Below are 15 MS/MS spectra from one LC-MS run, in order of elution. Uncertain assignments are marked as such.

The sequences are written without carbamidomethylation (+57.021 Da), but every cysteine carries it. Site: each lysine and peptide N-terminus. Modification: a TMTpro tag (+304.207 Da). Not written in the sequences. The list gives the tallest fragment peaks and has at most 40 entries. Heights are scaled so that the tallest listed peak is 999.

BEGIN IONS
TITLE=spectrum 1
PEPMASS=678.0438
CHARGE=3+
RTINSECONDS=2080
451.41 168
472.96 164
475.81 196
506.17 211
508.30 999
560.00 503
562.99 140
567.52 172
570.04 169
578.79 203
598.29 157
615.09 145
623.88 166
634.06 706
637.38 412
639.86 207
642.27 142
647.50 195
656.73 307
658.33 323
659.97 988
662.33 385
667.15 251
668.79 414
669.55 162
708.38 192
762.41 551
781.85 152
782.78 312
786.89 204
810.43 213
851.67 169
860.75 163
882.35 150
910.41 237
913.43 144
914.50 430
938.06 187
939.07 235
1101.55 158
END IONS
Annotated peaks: y1 451.41, y8++ 475.81, b8++ 506.17, y2 508.30, y10++ 560.00, b10++ 570.04, b11++ 598.29, b12++ 634.06, y3 637.38, b13++ 662.33, y4 708.38, b15++ 762.41, b16-H2O++ 781.85, y15++ 786.89, b7 913.43
Call: GPTPGQAPAGGAGAEGK isolated at M+1
How sure: 0.99

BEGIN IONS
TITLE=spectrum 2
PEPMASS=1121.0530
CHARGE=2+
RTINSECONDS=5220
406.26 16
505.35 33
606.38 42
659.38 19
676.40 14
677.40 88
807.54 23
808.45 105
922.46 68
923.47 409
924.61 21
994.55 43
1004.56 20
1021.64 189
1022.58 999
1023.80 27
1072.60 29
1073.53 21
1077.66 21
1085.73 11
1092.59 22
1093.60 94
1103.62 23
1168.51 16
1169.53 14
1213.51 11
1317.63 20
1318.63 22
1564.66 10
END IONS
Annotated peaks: b3-H2O 659.38, b3 677.40, b4 808.45, b5 923.47, b5 13C 924.61, y9 1072.60, y9 13C 1073.53, y11 1317.63
Call: MLQMDMNPSSWLAQQR isolated at M+1
How sure: 0.85

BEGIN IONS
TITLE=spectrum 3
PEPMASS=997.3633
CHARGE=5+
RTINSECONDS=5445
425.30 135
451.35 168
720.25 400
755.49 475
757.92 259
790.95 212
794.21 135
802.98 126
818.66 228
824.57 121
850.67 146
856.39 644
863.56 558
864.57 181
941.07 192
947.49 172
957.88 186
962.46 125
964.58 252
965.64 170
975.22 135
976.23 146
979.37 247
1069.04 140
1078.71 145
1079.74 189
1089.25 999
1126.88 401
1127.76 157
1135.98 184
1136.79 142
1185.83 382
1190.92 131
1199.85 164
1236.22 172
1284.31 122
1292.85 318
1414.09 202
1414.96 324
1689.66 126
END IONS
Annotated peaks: y1 451.35, y13++ 802.98, y5 863.56, y5 13C 864.57, y6-NH3 947.49, y6 964.58, y6 13C 965.64, b13++ 1079.74, b14++ 1135.98, b15++ 1185.83, y20-H2O++ 1190.92, y20++ 1199.85, b16++ 1236.22, b17++ 1292.85, b19++ 1414.09, b24++ 1689.66
Call: KYVLASQEQQMNEIVTIDQPVQIIPASVQSATPTTIK isolated at M+1
How sure: 0.90

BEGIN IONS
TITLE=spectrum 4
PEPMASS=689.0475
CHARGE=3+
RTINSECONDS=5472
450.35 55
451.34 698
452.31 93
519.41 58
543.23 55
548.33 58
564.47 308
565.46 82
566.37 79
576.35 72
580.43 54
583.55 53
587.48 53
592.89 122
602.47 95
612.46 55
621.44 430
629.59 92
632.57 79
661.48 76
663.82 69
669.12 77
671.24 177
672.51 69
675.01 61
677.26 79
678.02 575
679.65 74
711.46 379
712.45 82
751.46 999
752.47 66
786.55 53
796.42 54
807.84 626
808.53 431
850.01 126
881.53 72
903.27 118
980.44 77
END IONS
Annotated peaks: y1 451.34, y1 13C 452.31, b8++ 519.41, y2 564.47, y2 13C 565.46, y8++ or b9++ 592.89, b10++ 621.44, b11++ 678.02, y3 711.46, y3 13C 712.45, b12++ 751.46, b13++ 807.84, b7 980.44
Call: MSDGADVGFGIFLK
How sure: 0.90

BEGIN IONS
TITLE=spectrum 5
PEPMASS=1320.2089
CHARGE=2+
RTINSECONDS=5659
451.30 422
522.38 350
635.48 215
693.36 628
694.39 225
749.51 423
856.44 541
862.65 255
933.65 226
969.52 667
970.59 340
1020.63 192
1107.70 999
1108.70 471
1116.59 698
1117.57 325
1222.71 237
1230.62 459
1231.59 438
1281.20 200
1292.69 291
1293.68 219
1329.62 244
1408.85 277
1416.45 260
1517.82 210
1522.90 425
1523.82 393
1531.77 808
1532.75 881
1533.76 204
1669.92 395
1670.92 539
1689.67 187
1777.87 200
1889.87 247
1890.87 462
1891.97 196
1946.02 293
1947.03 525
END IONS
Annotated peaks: y1 451.30, y2 522.38, y3 635.48, b3 693.36, b3 13C 694.39, y4 749.51, b4 856.44, y5 862.65, y6 933.65, b5 969.52, b5 13C 970.59, y7 1020.63, y8 1107.70, y8 13C 1108.70, b6 1116.59, b6 13C 1117.57, y9 1222.71, b7 1230.62, b7 13C 1231.59, y10-NH3 1292.69, y10-NH3 13C 1293.68, b8 1329.62, y11 1408.85, y12 1522.90, y12 13C 1523.82, b10 1531.77, b10 13C 1532.75, y13 1669.92, b14 1889.87, y15 1946.02
Call: ICDYLFNVSDSSALNLAK isolated at M+1
How sure: 0.99

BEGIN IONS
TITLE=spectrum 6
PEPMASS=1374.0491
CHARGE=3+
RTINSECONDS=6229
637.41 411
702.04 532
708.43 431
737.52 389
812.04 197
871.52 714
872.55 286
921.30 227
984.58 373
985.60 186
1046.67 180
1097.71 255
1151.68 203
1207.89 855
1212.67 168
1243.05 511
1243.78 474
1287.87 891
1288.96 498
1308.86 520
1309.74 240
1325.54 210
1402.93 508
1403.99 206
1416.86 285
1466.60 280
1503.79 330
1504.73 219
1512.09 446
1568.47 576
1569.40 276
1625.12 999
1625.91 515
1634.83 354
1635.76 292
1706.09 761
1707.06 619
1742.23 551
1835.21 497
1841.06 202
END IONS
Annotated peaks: y3 637.41, b8++ 702.04, y4 708.43, b1 737.52, b10++ 812.04, y5 871.52, y5 13C 872.55, b12++ 921.30, y6 984.58, y6 13C 985.60, b4 1046.67, y7 1097.71, b18++ 1207.89, y8 1212.67, b19++ 1243.05, b7 1287.87, b7 13C 1288.96, b20++ 1308.86, b8 1402.93, b8 13C 1403.99, y23++ 1416.86, y24++ 1466.60, y10 1503.79, y10 13C 1504.73, b23++ 1512.09, b24++ 1568.47, b25++ 1625.12, y11 1634.83, y11 13C 1635.76, b27++ 1742.23, b29++ 1835.21, b12 1841.06
Call: KPVIAAVN[+0.9840]GYAFGGGCELAMMCDIIYAGEK isolated at M+1
How sure: 0.90

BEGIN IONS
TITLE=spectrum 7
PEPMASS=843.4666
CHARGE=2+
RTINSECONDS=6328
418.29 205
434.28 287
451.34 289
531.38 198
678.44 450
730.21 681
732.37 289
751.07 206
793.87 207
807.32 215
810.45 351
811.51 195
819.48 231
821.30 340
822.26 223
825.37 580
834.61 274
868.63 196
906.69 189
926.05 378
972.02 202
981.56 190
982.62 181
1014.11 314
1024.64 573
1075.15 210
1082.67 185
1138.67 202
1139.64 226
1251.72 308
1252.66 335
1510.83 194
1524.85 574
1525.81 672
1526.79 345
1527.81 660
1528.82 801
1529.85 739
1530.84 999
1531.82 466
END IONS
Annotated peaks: b1 434.28, b5 868.63, b6 981.56, b7 1082.67, y9 1138.67, y10 1251.72, b10 1510.83
Call: ELSSFLTWLER isolated at M+1
How sure: 0.80

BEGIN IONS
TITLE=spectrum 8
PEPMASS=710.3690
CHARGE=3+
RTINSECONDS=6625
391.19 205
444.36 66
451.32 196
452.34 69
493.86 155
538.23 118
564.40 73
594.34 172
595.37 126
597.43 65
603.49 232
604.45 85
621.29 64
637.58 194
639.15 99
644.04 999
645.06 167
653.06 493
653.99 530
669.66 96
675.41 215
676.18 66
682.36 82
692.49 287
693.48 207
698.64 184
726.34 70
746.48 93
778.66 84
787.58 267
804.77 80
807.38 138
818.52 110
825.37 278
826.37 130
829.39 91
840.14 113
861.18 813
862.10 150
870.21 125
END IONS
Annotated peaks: y4 391.19, y5 538.23, b8++ 603.49, y6-H2O 621.29, y6 639.15, b9-H2O++ 644.04, b9++ 653.06, y7 726.34, b12-H2O++ 787.58, b4 818.52, y8 825.37, y8 13C 826.37, b13-H2O++ 861.18, b13++ 870.21
Call: IWDVSVNSVVSTFPMGS
How sure: 0.90

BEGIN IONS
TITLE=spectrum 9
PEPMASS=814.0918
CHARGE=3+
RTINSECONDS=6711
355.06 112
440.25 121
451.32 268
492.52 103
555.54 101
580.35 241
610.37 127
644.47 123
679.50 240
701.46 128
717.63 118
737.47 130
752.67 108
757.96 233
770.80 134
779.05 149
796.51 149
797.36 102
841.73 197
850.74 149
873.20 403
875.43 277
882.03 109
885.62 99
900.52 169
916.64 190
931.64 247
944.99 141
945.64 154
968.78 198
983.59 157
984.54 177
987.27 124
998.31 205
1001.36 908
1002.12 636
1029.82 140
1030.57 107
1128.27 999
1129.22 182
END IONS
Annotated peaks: y5 440.25, y7 610.37, b4 737.47, b13++ 850.74, b6 983.59, b16++ 1001.36, b17++ 1029.82
Call: IVGYFVSGCDPSIMGIGPVPA
How sure: 0.60

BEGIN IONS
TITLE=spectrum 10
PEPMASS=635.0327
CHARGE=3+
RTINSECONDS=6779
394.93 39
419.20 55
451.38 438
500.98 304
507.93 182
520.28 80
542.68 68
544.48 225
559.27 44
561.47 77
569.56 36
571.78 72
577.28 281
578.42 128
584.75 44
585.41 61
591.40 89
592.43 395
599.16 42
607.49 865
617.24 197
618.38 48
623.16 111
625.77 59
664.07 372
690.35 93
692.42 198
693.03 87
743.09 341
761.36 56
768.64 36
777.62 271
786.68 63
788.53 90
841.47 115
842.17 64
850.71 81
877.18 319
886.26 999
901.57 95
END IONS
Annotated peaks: y4 419.20, b5++ 451.38, b6++ 507.93, y5 520.28, y6-H2O 559.27, b7++ 571.78, y6 577.28, y6 13C 578.42, b8++ 607.49, b9++ 664.07, y7 690.35, b10++ 692.42, b11++ 743.09, y8 761.36, b12-H2O++ 777.62, b12++ 786.68, b4 788.53, b13-H2O++ 841.47, b13++ 850.71, b14-H2O++ 877.18, b14++ 886.26, b5 901.57
Call: ELQLILQALGTSQAN
How sure: 0.90

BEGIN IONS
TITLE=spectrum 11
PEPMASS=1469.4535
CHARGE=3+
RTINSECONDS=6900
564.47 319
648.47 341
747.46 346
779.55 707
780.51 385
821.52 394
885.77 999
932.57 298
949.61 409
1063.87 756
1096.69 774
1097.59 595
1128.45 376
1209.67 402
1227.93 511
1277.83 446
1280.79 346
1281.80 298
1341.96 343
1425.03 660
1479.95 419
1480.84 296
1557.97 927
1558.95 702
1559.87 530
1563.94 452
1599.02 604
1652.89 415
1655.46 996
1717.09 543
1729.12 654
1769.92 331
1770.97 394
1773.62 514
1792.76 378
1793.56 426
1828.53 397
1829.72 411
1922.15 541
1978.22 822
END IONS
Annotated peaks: y2 564.47, b3 648.47, b4 747.46, y5 821.52, y6-NH3 932.57, y6 949.61, y7 1096.69, y7 13C 1097.59, b18++ 1128.45, y8 1209.67, b21++ 1277.83, y9 1280.79, y9 13C 1281.80, y11 1479.95, y11 13C 1480.84, b27++ 1599.02, y28++ 1652.89, b28++ 1655.46, y29++ 1717.09, b29++ 1729.12, b13 1770.97, y30++ 1773.62, b31++ 1828.53, b34++ 1978.22
Call: MLVVLLQAN[+0.9840]RDPDAGIDEAQVEQDAQALFQAGELK isolated at M+1
How sure: 0.65
Could also be: MLVVLLQANRDPDAGIDEAQ[+0.9840]VEQDAQALFQAGELK isolated at M+1, probability 0.10

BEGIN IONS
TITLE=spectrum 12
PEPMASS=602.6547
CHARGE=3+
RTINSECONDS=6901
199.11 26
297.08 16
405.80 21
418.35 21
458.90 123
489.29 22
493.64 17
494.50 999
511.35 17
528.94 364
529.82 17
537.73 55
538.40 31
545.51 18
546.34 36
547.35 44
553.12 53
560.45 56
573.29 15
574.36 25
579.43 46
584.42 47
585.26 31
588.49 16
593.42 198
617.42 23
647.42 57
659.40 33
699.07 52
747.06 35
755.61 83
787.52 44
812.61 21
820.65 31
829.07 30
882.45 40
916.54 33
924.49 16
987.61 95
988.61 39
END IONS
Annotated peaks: y2 297.08, y4 573.29, b9++ 617.42, b4 647.42, b11++ 755.61, b12++ 829.07, y7 882.45, b6 924.49
Call: SAAIYNPVIYIM[+15.9949]M
How sure: 0.65
Could also be: SAAIYNPVIYIMM[+15.9949], probability 0.15
Positional isomers that this scan does not fully resolve.

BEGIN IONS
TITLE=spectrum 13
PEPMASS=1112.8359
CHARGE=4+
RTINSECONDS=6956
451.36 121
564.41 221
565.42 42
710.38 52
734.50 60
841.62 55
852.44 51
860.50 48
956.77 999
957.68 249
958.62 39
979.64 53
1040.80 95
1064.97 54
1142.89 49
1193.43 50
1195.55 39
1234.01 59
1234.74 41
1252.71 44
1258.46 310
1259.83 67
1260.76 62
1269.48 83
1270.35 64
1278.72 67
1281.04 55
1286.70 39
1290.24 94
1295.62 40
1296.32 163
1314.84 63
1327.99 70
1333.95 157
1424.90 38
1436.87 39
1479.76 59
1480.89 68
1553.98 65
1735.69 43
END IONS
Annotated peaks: y1 451.36, y2 564.41, y2 13C 565.42, y4 734.50, b12++ 956.77, y6 979.64, b9-H2O 1234.74, b9 1252.71, y20-H2O++ 1259.83, b19++ 1314.84, b21++ 1436.87, b11 1480.89, b23++ 1553.98, b26++ 1735.69
Call: GDFLASLEN[+0.9840]DIKPAFGTNQEDYASYIMNGIIK
How sure: 0.45
Could also be: GDFLASLENDIKPAFGTN[+0.9840]QEDYASYIMNGIIK, probability 0.20; GDFLASLENDIKPAFGTNQ[+0.9840]EDYASYIMNGIIK, probability 0.10
Positional isomers that this scan does not fully resolve.

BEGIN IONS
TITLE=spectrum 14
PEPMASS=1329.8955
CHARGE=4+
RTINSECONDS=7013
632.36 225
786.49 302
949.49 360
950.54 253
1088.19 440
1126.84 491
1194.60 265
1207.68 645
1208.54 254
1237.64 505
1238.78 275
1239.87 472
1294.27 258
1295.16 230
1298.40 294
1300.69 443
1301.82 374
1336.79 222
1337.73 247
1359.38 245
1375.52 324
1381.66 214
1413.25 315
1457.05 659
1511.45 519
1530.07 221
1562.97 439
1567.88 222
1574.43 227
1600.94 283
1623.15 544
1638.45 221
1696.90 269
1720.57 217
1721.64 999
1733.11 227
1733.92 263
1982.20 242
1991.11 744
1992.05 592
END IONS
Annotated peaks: b3 632.36, y4 786.49, y5 949.49, y5 13C 950.54, y21+++ 1088.19, y22+++ 1126.84, y16++ 1207.68, b9 1237.64, b9 13C 1238.78, b27+++ 1239.87, b28+++ 1294.27, y18++ 1300.69, b10 1336.79, b19++ 1359.38, b31+++ 1413.25, b32+++ 1457.05, b33+++ 1511.45, y10 or y35+++ 1600.94, y36+++ 1638.45, b25++ 1733.11, y27-H2O++ 1982.20, y27++ 1991.11
Call: VLDVSNSFAVPFDEDDKDDSVWFLDHDYLEN[+0.9840]MYGMFK
How sure: 0.30
Could also be: VLDVSN[+0.9840]SFAVPFDEDDKDDSVWFLDHDYLENMYGMFK, probability 0.05
Positional isomers that this scan does not fully resolve.

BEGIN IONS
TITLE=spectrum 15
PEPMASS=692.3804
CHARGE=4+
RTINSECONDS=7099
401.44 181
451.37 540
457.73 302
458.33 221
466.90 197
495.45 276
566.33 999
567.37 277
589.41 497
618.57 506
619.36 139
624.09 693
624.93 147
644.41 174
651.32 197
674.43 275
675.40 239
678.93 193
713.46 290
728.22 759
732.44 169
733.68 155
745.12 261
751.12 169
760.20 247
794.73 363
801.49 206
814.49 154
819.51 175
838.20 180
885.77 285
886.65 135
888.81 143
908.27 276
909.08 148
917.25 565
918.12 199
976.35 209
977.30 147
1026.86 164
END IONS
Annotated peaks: y1 451.37, y2 566.33, y2 13C 567.37, y7++ 589.41, b9++ 624.09, y3 713.46, b4 732.44, y10++ 760.20, b12++ 794.73, b5-H2O 801.49, y4 814.49, b5 819.51, y13++ 917.25
Call: WAGLSIGQ[+0.9840]EIEVSLYTFDK isolated at M+1
How sure: 0.65
Could also be: WAGLSIGQEIEVSLYTFDK isolated at M+2, probability 0.25
The extra dalton could be deamidation or an isotope peak.

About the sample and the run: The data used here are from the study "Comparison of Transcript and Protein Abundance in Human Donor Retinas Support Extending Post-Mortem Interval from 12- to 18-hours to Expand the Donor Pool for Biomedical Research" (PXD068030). The sample under study is from Homo sapiens. The sample: material: retina (macular punch inferior to fovea); mixed in multiplex: post-mortem interval 12 h and 18 h, 7 donors; fraction: high pH fraction 32% acetonitrile. Peptides were generated by digestion with trypsin. Tandem mass spectra were obtained on Orbitrap Eclipse by means of CID fragmentation. The fragment scans are low resolution (about ±0.5 m/z).